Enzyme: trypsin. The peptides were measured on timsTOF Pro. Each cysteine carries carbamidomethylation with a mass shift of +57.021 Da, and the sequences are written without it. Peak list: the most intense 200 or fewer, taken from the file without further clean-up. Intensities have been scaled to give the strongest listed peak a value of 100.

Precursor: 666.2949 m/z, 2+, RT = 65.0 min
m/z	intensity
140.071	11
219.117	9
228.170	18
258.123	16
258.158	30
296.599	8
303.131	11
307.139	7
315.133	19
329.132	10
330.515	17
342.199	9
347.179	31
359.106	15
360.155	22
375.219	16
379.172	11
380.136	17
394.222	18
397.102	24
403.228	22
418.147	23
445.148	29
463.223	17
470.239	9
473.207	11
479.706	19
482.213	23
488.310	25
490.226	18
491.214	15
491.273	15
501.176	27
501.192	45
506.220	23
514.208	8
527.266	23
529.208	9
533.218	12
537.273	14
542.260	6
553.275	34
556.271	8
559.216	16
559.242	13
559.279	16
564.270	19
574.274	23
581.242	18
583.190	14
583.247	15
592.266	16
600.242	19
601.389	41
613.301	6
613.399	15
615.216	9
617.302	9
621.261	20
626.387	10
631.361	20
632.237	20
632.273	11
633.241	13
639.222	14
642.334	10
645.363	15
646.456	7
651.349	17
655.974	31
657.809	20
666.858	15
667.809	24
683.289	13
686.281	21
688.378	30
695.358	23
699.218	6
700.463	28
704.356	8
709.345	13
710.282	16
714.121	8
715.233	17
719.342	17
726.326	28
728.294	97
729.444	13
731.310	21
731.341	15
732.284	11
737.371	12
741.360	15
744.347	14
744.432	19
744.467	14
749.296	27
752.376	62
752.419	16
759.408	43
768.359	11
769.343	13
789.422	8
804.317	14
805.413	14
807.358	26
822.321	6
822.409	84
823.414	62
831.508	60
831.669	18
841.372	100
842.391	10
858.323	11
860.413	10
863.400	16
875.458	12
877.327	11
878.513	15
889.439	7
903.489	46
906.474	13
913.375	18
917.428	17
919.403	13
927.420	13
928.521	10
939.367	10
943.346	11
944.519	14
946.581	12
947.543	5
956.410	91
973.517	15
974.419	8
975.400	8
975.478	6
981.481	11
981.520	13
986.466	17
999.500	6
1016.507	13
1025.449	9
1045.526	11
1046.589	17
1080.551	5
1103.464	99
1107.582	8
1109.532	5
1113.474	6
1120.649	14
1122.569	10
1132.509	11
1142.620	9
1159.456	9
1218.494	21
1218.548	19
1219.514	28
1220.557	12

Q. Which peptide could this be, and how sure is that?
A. IDFDLEEYCK
Reliability: near certain, 99%
Alternatives: none

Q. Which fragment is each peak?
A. 307.14 is y2, 728.29 is y5, 841.37 is y6, 956.41 is y7, 1103.46 is y8, 1218.49 is y9, 491.21 is b4, 1025.45 is b8, 581.24 is y4-H2O, 710.28 is y5-H2O, 939.37 is y7-NH3, 473.21 is b4-H2O

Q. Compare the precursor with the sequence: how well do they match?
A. Error +0.1 ppm vs. calculated m/z 666.2948.